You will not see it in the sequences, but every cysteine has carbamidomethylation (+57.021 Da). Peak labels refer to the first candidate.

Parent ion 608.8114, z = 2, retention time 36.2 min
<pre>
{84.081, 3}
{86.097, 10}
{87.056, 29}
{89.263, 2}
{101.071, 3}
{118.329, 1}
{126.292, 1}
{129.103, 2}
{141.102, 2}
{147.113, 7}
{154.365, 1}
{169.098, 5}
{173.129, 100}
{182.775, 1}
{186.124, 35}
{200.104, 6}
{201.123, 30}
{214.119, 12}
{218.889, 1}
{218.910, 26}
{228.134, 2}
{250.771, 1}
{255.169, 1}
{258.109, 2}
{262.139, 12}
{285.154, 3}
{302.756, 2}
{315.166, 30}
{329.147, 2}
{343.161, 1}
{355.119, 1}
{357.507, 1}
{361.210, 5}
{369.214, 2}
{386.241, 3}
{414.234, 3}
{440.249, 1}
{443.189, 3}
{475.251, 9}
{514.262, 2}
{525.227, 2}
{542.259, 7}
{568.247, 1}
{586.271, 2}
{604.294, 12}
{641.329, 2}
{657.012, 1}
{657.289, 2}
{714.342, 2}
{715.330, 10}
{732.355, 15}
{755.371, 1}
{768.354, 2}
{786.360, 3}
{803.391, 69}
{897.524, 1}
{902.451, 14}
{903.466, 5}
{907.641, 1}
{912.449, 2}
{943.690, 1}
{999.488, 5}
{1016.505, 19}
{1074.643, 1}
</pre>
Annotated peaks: 147.11 y1, 262.14 y2, 361.21 y3, 475.25 y4, 604.29 y5, 732.36 y6, 803.39 y7, 902.45 y8, 1016.51 y9, 201.12 b2, 315.17 b3, 414.23 b4, 129.10 y1-H2O, 714.34 y6-H2O, 715.33 y6-NH3, 786.36 y7-NH3, 173.13 a2, 386.24 a4, 186.12 int(NV-CO), 200.10 int(AQ), 214.12 int(NV), 228.13 int(LN), 258.11 int(QE), 285.15 int(NVA), 329.15 int(AQE), 343.16 int(ENV), 443.19 int(AQEN), 84.08 imm(K-NH3), 86.10 imm(L/I), 87.06 imm(N), 101.07 imm(Q)
Likeliest peptide: SLNVAQENVDK
ID confidence: 0.99
Formula: C50H85N15O20; Theoretical neutral mass: 1215.6095 Da; Precursor mass error: -1.1 ppm; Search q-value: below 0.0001; Observed mass: 1215.608 Da; Order not fixed by the main ion series: S1-L2

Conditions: The sample under study is from Drosophila melanogaster. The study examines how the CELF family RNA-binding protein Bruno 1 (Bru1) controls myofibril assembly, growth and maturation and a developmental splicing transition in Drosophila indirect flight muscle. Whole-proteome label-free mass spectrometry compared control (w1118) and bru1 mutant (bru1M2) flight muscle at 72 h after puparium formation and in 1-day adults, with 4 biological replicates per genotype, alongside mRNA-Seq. The sample: material: flight muscle. Digestion was done with trypsin. The instrument in this experiment was Q Exactive HF; ions were fragmented by HCD.